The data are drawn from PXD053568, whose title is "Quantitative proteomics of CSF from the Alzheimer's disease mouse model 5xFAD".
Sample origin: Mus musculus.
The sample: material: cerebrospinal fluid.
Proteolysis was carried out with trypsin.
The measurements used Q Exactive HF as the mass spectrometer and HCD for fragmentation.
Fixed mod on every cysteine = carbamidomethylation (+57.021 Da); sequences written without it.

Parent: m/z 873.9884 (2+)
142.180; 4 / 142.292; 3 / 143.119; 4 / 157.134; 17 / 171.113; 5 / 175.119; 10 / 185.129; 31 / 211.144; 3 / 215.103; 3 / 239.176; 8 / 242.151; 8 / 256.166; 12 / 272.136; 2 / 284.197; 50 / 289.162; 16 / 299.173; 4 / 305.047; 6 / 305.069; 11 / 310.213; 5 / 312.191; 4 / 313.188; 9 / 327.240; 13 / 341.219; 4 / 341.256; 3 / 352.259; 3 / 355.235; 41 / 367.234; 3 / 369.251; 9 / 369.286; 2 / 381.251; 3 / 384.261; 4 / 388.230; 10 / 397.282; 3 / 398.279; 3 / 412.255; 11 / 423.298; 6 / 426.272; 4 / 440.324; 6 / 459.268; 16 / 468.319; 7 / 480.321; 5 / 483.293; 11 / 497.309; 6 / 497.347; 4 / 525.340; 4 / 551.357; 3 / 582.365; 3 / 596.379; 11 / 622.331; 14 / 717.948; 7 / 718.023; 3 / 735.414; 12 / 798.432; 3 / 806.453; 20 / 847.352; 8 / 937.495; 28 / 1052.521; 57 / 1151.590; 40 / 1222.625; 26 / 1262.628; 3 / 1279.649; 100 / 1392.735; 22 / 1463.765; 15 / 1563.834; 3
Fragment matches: int(VA-28) 143.119; a2 157.134; int(VA) 171.113; y1 175.119; b2 185.129; int(VD) 215.103; int(ALG) 242.151; y3-17 272.136; b3 284.197; y3 289.162; int(ALGA) 313.188; a4 327.240; int(VALG) 341.219; b4 355.235; y4 388.230; int(LVAL) 397.282; a5 440.324; y5 459.268; b5 468.319; a6 497.347; b6 525.340; b7 596.379; y6 622.331; y7 735.414; y8 806.453; y9 937.495; y10 1052.521; y11 1151.590; y12 1222.625; y13-17 1262.628; y13 1279.649; y14 1392.735; y15 1463.765
Call: ALVALGAVDMALYAVGGR (prob. 99%)
Calculated monoisotopic mass: 1745.9498 Da
Mass error: +7.1 ppm
Intensity explained: 79%
Bonds covered: 15 of 17
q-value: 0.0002
Neutral mass: 1745.962 Da